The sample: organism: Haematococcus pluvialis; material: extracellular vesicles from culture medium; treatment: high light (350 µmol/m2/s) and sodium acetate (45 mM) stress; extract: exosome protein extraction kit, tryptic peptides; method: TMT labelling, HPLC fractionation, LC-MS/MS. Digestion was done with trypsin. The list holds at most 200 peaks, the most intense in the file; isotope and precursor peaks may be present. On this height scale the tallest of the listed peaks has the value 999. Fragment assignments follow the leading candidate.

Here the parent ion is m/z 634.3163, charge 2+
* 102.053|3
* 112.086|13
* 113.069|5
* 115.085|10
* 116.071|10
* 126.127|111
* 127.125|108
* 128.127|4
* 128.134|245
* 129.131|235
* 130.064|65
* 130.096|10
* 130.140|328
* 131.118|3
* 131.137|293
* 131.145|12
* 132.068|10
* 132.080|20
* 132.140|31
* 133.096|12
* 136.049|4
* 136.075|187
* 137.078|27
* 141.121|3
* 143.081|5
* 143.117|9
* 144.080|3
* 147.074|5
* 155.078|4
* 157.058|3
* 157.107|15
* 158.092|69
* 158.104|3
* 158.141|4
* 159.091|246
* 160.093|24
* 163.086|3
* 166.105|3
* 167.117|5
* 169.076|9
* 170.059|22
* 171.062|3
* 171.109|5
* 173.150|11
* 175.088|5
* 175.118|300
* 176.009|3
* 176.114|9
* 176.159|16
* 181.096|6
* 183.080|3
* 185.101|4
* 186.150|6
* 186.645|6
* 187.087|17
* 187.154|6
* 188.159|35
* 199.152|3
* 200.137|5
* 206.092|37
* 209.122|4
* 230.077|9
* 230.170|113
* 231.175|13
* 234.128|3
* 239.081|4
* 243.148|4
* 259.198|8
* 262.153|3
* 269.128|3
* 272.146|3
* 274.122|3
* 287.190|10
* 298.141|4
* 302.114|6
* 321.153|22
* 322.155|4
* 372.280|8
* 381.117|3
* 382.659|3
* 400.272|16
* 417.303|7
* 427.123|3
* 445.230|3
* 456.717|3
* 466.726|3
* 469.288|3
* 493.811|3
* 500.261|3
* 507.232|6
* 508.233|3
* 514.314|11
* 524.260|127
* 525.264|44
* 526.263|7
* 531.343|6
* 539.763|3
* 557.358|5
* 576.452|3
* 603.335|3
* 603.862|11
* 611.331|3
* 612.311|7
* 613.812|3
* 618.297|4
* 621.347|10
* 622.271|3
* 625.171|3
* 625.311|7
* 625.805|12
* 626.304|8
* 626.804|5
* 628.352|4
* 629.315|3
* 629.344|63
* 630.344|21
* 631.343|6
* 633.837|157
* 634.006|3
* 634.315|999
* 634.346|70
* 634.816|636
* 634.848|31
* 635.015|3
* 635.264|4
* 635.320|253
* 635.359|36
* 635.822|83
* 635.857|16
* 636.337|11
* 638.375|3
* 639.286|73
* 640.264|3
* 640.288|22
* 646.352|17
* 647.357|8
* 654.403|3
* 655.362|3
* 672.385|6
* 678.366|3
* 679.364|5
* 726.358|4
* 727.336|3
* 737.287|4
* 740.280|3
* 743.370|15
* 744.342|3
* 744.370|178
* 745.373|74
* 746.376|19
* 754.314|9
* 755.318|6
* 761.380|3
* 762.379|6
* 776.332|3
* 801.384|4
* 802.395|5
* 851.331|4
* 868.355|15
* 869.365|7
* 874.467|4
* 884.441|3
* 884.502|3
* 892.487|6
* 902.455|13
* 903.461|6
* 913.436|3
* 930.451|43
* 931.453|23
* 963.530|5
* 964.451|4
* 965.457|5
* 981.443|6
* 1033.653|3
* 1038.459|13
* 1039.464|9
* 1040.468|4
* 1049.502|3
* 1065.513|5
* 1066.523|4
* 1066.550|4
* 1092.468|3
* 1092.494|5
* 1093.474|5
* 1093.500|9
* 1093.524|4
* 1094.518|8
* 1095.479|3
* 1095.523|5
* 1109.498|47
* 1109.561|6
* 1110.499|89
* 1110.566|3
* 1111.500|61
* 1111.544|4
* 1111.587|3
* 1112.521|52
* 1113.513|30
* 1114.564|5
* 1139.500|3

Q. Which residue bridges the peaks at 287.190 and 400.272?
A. Delta = 113.082; match: leucine or isoleucine (L/I) (residue mass 113.084).

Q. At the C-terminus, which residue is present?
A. Arginine, i.e. R.

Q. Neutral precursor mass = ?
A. 1266.618 Da, calculated as (m/z − 1.00728) × 2.

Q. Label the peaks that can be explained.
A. 175.118 = y1 +R, 524.260 = y3 +WY, 639.286 = y4 +D, 754.314 = y5 +D, 868.355 = y6 +N, 981.443 = y7 +L, 287.190 = b1 +(+229.16)-G, 400.272 = b2 +L, 514.314 = b3 +N, 629.344 = b4 +D, 744.370 = b5 +D, 930.451 = b6 +W, 1093.524 = b7 +Y, 157.107 = y1-H2O, 158.092 = y1-NH3, 321.153 = y2-NH3, 507.232 = y3-NH3, 737.287 = y5-NH3, 851.331 = y6-NH3, 611.331 = b4-H2O, 612.311 = b4-NH3, 726.358 = b5-H2O, 727.336 = b5-NH3, 259.198 = a1, 372.280 = a2, 902.455 = a6, 1065.513 = a7, 625.311 = p-H2O^2+, 625.805 = p-NH3^2+, 634.315 = p^2+, 230.077 = int ND, 302.114 = int DW, 112.086 = immonium R-NH3, 136.075 = immonium Y, 159.091 = immonium W, 230.170 = whole tag, 126.127 = reporter ion, 127.125 = reporter ion, 128.127 = reporter ion, 128.134 = reporter ion, 129.131 = reporter ion, 130.140 = reporter ion, 131.137 = reporter ion, 131.145 = reporter ion, 137.078 = immonium Y 13C, 160.093 = immonium W 13C, 231.175 = whole tag 13C, 322.155 = y2-NH3 13C, 508.233 = y3-NH3 13C, 525.264 = y3 13C, 526.263 = y3 13C2, 626.304 = p-NH3^2+ 13C, 626.804 = p-NH3^2+ 13C2, 630.344 = b4 13C, 631.343 = b4 13C2, 634.816 = p^2+ 13C, 640.288 = y4 13C, 745.373 = b5 13C, 746.376 = b5 13C2, 755.318 = y5 13C, 869.365 = y6 13C, 903.461 = a6 13C, 931.453 = b6 13C, 1066.523 = a7 13C

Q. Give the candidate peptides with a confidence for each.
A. (+229.16)-GLNDDWYR
Estimated confidence: secure
Further peaks fit a co-eluting peptide: (+229.16)-YLDGLTAER/2 at m/z 633.85, with 621.347 = b3, 646.352 = y6, 678.366 = b4, 761.380 = y7, 963.530 = b7